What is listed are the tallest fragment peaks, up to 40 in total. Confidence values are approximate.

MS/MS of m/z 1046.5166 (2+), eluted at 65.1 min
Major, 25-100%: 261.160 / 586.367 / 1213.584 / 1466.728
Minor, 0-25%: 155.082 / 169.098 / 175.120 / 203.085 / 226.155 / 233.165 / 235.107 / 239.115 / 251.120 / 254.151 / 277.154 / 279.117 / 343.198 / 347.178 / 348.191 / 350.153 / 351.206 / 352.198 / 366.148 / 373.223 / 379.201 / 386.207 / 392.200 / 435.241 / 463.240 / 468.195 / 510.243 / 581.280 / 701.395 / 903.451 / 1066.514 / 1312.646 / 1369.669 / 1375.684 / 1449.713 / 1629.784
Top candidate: LFMAYPGVFYSDDGQILR
P(correct): 0.99
Elemental formula: C98H142N22O27S; Matched intensity: 79%; Source protein: Dihydropyrimidinase (hydA, A0ABY6IEL8); Position in protein: 157-174; Taxon: Streptomyces peucetius; Precursor neutral mass: 2091.019 Da
Peak annotations: y1 +R = 175.120, y5 = 586.367, y6 +D = 701.395, y8 +SD = 903.451, y9 +Y = 1066.514, y10 +F = 1213.584, y11 +V = 1312.646, y12 +G = 1369.669, y13 +P = 1466.728, y14 +Y = 1629.784, b2 +LF = 261.160, b3 +M = 392.200, b4 +A = 463.240, y13-17 = 1449.713, a2 = 233.165, a4 = 435.241, int PG = 155.082, int MA = 203.085, int AY = 235.107, int FM-28 = 251.120, int PGV = 254.151, int FM = 279.117, int FMA = 350.153, int MAY = 366.148

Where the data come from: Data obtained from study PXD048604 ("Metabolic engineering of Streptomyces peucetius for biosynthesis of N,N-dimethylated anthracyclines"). This sample is of Streptomyces peucetius subsp. caesius origin. For digestion, trypsin was used. MS/MS on Q Exactive HF, fragmentation by HCD.